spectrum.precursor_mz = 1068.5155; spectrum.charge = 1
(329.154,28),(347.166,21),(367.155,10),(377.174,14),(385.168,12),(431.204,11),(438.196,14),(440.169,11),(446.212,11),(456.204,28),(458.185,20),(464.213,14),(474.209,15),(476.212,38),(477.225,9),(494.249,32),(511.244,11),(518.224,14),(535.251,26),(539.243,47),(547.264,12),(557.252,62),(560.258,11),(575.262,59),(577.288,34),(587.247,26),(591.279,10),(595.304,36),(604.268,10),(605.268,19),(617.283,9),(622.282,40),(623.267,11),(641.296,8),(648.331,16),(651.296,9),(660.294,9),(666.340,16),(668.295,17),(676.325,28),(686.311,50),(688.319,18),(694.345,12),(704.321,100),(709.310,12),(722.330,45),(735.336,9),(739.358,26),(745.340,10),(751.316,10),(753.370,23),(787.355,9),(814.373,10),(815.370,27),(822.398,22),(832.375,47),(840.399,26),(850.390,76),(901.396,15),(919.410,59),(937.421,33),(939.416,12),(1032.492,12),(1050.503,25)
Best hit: EVSSATFQSL
How sure: 0.99
Mods: none | Monoisotopic mass: 1067.5135 Da | Mass error: -4.9 ppm | Share of listed intensity explained: 52% | Cleavages seen: 8 of 9 | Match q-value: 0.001
Explained peaks: 704.321 b7-H2O | 850.390 b8 | 557.252 b6-H2O | 919.410 b9-H2O | 575.262 b6 | 832.375 b8-H2O | 722.330 b7 | 595.304 y5 | 577.288 y5-H2O | 937.421 b9 | 494.249 y4 | 456.204 b5-H2O | 840.399 y8 | 1050.503 parent-H2O | 753.370 y7 | 822.398 y8-H2O | 648.331 y6-H2O | 666.340 y6 | 474.209 b5 | 464.213 int. TFQS | 377.174 int. TFQ | 547.264 a6

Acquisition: The sample under study is from Homo sapiens. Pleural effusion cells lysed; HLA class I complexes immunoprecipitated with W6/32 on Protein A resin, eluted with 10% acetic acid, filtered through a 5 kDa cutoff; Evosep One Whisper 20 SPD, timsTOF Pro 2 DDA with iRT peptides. The sample: material: pleural effusion cells; clinical group: epithelioid malignant pleural mesothelioma; extract: HLA class I peptides (W6/32 immunoprecipitation). No protease was added before measurement. The instrument in this experiment was Bruker Daltonics timsTOF series.